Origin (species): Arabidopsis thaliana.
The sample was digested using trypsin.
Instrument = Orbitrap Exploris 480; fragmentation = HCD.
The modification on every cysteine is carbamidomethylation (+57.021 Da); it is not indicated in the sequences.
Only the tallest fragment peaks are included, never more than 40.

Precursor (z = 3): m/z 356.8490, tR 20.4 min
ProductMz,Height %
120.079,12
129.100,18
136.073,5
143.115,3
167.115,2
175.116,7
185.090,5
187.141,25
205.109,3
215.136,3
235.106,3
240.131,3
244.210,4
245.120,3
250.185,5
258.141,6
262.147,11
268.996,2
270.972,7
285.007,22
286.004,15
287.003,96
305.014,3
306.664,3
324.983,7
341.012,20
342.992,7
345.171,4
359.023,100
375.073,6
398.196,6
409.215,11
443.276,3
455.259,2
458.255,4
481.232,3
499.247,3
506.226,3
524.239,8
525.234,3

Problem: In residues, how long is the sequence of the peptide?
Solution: The peptide has 9 residues.

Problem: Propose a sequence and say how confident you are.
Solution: {"KESLSDFSR": 0.99}

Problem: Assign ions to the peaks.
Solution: imm F 120.079; y(1)+ 175.116; y(3)++ 205.109; b(2)-H2O+ 240.131; y(2)-NH3+ 245.120; b(2)+ 258.141; y(2)+ 262.147; b(3)+ 345.171; y(3)+ 409.215; b(4)+ 458.255; y(4)-H2O+ 506.226; y(4)+ 524.239